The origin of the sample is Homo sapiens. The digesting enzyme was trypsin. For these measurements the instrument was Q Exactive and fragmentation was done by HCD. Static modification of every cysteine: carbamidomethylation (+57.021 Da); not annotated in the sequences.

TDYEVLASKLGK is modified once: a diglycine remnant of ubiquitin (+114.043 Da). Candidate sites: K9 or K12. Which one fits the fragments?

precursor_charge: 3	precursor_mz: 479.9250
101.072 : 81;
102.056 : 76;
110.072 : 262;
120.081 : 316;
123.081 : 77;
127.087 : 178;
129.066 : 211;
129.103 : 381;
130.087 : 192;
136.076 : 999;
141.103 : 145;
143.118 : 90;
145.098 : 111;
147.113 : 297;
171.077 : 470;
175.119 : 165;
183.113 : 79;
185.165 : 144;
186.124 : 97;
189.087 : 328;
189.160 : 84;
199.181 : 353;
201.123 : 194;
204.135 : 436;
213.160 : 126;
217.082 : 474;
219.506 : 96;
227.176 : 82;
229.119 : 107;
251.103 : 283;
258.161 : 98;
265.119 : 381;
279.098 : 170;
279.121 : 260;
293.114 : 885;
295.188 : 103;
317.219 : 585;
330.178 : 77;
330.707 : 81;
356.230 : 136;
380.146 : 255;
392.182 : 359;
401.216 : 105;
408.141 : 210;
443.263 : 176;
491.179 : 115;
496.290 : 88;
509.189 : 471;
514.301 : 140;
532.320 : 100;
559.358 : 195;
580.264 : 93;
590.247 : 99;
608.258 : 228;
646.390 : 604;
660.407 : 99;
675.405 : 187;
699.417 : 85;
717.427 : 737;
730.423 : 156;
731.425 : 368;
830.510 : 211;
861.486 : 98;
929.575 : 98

y1 at 147.113, y2 at 204.135 and y3 at 317.219 can be explained by K9 but not by K12. site: K9 | peptide: TDYEVLASK(gg)LGK.

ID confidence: 99%
Matched peaks:
136.08: imm. Y
293.11: internal YE
717.43: y6
646.39: y5
317.22: y3
217.08: b2
509.19: b4
204.14: y2
265.12: internal YE-CO
129.10: y1-H2O
392.18: internal YEV
189.09: a2
147.11: y1
251.10: internal DY-CO
380.15: b3
608.26: b5
830.51: y7
408.14: internal DYE
559.36: y4
201.12: internal EV-CO
130.09: y1-NH3
443.26: internal SK(gg)L
279.10: internal DY
185.17: internal VL-CO
514.30: internal LASK(gg)
356.23: internal K(gg)L
213.16: internal VL
491.18: b4-H2O
229.12: internal EV
401.22: internal ASK(gg)
590.25: b5-H2O
929.58: y8
186.12: y2-H2O
580.26: a5
699.42: y6-H2O
330.18: internal SK(gg)
102.06: imm. E